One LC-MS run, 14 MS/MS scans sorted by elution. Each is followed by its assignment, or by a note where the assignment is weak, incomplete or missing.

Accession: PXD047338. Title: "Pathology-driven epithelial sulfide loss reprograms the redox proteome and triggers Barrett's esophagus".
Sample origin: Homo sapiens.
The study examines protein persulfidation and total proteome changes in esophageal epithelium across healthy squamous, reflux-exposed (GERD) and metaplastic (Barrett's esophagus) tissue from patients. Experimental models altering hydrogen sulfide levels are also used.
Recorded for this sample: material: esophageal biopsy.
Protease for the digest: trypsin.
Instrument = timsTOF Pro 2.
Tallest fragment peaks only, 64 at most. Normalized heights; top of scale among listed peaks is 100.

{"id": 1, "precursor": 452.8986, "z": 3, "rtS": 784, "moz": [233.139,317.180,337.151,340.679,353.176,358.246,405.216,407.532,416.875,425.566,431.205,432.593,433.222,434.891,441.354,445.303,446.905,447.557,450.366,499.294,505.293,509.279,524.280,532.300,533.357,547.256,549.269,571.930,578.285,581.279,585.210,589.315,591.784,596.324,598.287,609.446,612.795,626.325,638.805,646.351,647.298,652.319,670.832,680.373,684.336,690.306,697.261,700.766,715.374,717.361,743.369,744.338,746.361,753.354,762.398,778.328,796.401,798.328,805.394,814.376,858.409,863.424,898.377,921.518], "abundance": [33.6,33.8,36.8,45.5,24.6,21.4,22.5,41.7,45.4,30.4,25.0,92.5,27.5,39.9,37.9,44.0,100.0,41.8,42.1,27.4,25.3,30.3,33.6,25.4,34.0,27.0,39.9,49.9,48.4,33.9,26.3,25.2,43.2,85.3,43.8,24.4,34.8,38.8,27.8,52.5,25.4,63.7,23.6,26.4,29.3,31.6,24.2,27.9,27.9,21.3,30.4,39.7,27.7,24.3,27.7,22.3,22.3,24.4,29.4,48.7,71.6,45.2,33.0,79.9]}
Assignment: no reliable match

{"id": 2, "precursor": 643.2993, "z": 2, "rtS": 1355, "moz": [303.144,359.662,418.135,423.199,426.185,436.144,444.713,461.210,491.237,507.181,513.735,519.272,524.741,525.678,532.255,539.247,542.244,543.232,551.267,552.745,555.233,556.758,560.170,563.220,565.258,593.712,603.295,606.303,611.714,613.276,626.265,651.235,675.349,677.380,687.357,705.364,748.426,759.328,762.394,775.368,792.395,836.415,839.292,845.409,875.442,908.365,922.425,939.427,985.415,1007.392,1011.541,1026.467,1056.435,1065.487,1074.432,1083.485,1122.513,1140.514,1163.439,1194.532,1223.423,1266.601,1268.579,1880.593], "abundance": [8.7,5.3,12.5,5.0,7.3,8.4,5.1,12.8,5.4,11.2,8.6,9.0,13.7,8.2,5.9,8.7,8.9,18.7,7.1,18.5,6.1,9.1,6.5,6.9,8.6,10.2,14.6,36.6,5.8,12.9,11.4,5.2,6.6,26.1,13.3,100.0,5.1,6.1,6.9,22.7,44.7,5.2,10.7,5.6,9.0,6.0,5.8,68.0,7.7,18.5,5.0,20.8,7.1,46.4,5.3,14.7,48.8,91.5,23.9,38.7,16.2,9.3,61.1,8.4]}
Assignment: no confident match

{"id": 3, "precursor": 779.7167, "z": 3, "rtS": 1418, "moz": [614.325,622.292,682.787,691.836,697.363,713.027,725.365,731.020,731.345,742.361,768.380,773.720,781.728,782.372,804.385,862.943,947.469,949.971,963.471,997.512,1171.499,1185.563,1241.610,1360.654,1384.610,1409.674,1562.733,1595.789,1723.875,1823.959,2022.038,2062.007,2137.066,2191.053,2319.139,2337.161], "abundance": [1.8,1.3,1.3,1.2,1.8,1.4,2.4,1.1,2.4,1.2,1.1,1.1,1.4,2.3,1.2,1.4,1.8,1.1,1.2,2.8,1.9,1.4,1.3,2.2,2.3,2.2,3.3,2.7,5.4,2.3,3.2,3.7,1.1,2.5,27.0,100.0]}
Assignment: EADKAVQGFHTGVHQAGKEAEK - 90%
Molecular formula: C100H157N31O34
Calculated mass: 2336.1509 Da
Mass error: -9.7 ppm
Species: Homo sapiens
Ion assignments:
y9: 997.512
y15: 1595.789
y16: 1723.875
y18++: 947.469
y19: 2022.038
y20: 2137.066
y20+++: 713.027
b6: 614.325
b7: 742.361
b12: 1241.610
b20: 2062.007
b21: 2191.053
b8-NH3: 782.372
prec-H2O+++: 773.720
prec: 2337.161

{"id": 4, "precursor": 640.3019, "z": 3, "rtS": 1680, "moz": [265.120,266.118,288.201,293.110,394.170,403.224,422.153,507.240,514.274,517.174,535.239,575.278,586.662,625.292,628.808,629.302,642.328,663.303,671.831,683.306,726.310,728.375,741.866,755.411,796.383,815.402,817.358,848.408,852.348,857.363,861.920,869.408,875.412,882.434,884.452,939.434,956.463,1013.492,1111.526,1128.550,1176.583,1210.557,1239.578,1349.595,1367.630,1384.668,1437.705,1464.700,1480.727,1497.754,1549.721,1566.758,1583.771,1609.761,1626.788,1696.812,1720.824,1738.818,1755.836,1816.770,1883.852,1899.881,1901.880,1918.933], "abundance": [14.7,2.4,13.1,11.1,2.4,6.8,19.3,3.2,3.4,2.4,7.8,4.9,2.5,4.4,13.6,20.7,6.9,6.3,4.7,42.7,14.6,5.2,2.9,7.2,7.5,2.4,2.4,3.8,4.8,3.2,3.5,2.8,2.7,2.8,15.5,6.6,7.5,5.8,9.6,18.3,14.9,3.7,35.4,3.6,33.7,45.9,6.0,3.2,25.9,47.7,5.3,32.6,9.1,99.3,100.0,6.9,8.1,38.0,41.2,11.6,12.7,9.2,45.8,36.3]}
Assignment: unidentified

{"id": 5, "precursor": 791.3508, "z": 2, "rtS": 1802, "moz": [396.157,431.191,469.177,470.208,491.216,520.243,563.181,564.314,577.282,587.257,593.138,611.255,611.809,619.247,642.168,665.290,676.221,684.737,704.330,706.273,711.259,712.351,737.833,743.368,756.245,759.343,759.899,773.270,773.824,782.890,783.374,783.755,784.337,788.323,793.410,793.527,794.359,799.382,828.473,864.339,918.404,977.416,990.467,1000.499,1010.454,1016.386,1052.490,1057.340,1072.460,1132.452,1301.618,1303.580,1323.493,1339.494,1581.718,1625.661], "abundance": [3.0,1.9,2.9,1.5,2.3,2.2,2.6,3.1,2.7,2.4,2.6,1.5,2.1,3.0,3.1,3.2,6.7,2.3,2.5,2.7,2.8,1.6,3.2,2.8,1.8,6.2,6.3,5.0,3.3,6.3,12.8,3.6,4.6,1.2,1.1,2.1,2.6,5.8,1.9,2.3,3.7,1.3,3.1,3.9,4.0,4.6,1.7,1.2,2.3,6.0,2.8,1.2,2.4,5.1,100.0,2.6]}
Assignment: unidentified

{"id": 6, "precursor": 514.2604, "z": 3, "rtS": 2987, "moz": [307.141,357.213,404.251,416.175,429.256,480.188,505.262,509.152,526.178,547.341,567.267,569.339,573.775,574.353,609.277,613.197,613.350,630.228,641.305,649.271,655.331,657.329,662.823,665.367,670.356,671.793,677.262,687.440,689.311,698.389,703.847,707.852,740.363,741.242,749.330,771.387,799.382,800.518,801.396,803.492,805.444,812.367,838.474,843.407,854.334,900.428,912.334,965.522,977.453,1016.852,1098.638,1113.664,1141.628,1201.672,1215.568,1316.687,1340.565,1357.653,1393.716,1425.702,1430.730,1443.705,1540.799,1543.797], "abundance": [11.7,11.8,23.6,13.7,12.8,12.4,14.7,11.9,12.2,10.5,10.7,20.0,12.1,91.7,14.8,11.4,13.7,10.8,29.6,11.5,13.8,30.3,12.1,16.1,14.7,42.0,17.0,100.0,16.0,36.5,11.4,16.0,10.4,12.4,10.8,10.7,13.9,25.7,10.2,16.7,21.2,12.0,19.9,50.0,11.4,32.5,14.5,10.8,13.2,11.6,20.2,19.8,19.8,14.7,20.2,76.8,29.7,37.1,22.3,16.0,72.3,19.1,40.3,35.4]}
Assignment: none found

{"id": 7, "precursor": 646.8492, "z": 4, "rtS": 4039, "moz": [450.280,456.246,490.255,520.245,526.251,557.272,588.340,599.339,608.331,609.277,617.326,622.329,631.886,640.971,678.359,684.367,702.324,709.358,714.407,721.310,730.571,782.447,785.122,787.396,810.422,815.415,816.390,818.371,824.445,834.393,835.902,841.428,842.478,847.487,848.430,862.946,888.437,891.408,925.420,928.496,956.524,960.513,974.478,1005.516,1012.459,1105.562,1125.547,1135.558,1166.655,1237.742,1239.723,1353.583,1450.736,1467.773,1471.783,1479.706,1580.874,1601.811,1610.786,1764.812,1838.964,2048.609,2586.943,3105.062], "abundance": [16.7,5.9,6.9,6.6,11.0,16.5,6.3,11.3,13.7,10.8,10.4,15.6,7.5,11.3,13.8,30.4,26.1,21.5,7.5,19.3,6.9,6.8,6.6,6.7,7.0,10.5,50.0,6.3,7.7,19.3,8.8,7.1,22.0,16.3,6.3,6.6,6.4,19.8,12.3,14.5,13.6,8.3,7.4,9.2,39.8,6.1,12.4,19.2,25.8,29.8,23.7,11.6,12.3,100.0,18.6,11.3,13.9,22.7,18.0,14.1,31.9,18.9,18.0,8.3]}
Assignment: no reliable match
Part of the spectrum fits: TDLEKDIISDTSGDFRK/3 at m/z 647.32, with y3 450.280, y5 622.329, y6 709.358, b7 815.415, b8 928.496, y10 1125.547

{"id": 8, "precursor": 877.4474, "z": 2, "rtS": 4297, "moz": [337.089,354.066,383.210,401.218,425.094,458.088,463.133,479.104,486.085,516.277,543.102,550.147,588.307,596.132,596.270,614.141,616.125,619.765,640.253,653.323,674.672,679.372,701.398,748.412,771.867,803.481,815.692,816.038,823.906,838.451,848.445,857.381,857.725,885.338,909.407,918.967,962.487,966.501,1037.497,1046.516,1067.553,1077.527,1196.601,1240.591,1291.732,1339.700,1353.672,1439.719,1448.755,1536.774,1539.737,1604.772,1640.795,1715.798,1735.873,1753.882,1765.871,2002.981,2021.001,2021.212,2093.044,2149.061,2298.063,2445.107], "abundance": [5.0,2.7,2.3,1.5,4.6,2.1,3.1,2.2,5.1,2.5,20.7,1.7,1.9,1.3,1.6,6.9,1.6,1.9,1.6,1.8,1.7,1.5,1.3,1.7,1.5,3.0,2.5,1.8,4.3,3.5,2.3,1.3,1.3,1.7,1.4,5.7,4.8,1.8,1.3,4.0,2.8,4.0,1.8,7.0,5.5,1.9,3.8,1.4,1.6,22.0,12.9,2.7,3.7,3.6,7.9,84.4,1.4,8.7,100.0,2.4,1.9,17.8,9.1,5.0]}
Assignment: ITWLYDNTTGKQWK - 90%
Molecular formula: C82H120N20O23
Calculated mass: 1752.8835 Da
Mass error: -1.9 ppm
Species: Homo sapiens
Ion assignments:
y9: 1077.527
y10: 1240.591
y11: 1353.672
y12: 1539.737
y13: 1640.795
b3: 401.218
b3-H2O: 383.210
prec: 1753.882

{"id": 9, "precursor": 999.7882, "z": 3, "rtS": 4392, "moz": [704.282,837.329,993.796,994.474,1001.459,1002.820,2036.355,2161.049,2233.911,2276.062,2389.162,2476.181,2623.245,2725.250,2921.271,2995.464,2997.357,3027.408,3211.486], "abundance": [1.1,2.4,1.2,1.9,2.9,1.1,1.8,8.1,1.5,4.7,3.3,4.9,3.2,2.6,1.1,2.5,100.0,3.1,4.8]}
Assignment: DSATM(ox)SLDPEEEAEHPIKISYAQYEK - 60%
Ion assignments:
y18: 2161.049
y19: 2276.062
y20: 2389.162
y21: 2476.181
y22: 2623.245
b8: 837.329
b7-H2O: 704.282
prec-H2O+++: 993.796
prec: 2997.357

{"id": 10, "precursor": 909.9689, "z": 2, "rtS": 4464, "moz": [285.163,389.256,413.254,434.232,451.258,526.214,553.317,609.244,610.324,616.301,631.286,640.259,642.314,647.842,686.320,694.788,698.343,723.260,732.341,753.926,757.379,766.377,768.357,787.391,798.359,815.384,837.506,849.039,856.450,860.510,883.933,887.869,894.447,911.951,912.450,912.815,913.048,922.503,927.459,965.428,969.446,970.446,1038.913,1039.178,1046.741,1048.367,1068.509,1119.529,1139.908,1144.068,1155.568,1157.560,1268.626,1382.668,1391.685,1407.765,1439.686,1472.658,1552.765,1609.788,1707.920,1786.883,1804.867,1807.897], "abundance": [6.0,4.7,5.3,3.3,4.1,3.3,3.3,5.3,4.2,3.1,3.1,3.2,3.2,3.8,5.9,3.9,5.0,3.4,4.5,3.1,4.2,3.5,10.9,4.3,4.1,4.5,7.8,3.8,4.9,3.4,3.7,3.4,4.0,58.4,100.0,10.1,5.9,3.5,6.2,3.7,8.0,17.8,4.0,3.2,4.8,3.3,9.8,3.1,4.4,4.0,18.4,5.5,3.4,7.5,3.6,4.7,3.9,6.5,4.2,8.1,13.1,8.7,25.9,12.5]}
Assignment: not identified

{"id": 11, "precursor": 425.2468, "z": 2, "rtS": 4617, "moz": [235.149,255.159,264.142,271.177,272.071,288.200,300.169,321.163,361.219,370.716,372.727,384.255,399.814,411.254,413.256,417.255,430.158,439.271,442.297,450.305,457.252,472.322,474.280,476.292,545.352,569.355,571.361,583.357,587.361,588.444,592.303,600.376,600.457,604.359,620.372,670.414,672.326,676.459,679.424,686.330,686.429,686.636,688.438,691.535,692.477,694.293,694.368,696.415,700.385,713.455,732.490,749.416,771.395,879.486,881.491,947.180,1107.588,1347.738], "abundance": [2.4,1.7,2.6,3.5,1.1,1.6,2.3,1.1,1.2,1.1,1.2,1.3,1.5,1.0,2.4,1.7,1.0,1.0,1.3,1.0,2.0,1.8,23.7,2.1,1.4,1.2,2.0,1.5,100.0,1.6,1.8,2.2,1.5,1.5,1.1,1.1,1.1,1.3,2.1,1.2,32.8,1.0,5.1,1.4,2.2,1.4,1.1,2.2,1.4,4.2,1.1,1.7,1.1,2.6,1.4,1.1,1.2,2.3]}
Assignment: YVDIALR - 50%
Ion assignments:
y2: 288.200
y4: 472.322
y5: 587.361
y6: 686.429
y2-NH3: 271.177

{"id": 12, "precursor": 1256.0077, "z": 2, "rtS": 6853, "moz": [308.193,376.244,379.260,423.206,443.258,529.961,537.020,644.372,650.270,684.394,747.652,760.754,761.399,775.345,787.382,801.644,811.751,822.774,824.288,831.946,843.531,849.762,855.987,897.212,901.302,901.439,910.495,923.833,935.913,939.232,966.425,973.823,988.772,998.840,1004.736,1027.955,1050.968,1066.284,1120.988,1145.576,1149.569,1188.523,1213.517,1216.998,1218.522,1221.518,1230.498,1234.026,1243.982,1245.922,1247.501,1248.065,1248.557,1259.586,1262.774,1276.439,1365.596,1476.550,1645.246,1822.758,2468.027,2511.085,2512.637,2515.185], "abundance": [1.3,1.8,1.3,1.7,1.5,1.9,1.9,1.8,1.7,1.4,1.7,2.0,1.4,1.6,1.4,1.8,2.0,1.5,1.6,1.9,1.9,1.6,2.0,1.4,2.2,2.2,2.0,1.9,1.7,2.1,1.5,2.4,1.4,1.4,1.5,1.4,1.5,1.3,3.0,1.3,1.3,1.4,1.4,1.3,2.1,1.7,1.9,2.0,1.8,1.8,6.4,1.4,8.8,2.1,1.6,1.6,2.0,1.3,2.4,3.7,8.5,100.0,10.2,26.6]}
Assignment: none found

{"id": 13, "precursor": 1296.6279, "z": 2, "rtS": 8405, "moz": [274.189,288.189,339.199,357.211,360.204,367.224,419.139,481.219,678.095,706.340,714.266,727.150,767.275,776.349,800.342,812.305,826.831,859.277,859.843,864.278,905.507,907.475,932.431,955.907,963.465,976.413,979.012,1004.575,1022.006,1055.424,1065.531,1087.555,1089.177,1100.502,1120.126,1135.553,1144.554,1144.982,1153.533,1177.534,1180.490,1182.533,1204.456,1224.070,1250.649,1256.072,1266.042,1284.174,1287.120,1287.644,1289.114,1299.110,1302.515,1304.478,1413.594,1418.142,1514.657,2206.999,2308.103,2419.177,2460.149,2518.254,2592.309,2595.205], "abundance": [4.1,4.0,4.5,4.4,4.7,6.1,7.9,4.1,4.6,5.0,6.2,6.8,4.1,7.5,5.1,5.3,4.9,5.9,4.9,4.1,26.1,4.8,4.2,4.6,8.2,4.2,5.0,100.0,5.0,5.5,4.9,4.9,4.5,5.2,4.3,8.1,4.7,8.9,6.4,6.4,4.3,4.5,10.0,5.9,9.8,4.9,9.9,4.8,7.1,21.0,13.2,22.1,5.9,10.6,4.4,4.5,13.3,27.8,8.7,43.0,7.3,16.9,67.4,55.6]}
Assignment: no peptide assigned

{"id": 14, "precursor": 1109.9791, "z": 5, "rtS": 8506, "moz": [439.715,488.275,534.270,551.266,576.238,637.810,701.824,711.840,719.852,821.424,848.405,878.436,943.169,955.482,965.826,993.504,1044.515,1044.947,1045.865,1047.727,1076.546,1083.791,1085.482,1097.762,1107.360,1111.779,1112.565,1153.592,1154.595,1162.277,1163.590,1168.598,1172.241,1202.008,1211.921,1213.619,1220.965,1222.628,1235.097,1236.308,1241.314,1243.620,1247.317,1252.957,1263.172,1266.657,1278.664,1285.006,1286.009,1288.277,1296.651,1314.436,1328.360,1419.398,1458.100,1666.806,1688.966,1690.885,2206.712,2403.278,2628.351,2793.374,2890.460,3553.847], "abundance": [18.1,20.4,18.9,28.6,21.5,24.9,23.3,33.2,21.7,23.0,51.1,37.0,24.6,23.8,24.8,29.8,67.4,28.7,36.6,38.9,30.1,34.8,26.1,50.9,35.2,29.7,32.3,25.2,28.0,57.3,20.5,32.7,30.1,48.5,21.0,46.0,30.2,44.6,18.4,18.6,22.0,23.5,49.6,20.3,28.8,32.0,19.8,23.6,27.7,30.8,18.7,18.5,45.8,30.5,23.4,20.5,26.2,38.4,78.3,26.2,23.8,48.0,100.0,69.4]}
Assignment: no confident match